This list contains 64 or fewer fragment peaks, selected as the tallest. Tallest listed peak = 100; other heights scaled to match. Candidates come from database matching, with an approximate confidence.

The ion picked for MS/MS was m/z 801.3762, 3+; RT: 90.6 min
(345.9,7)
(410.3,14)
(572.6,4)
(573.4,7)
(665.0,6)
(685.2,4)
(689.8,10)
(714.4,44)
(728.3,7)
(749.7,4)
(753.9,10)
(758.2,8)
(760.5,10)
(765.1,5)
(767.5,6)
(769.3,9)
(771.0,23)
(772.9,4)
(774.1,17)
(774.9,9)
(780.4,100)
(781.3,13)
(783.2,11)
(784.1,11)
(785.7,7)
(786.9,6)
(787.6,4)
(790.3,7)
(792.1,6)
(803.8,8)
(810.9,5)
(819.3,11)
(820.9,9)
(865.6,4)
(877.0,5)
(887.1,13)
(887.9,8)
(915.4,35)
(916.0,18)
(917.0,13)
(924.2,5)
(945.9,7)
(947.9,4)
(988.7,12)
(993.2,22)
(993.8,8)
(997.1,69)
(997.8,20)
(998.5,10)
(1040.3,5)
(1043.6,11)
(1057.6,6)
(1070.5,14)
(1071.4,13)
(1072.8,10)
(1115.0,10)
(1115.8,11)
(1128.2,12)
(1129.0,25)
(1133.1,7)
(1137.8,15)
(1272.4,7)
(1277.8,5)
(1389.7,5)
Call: M(+15.99)DFYGHEELVFARDEETGLK, probability 0.99
Molecular formula: C106H156N26O36S; Explained intensity: 34%; Bond coverage: 10 of 19; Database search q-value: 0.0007; Taxon: Eubacterium maltosivorans; Neutral mass: 2401.107 Da; Stretches of unproven order: H6-E7, L9-A12, R13-E16, G18-K20
Assignments:
* 997.1 = y17 2+
* 714.4 = y18 3+
* 915.4 = y16 2+
* 993.2 = b16 2+
* 410.3 = b3
* 1070.5 = y18 2+
* 887.1 = y15 2+
* 1128.2 = y19 2+
* 1043.6 = b17 2+
* 689.8 = y12 2+
* 753.9 = y13 2+
* 573.4 = b4
* 728.3 = b12 2+
* 665.0 = y17 3+

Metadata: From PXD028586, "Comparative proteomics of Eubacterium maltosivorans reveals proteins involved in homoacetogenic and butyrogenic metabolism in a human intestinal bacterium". The sample is from Eubacterium maltosivorans. Eubacterium maltosivorans, a human intestinal acetogen, was grown on lactate plus acetate, on H2/CO2, or on glucose to find proteins involved in lactate use and in the Wood-Ljungdahl pathway. Cell proteomes from each growth condition (three biological replicates each) were compared. Proteins were proteolysed with trypsin. The fragmentation method was CID, and the measurements were made on LTQ Orbitrap. Expect fragment mass errors of up to 0.5 m/z.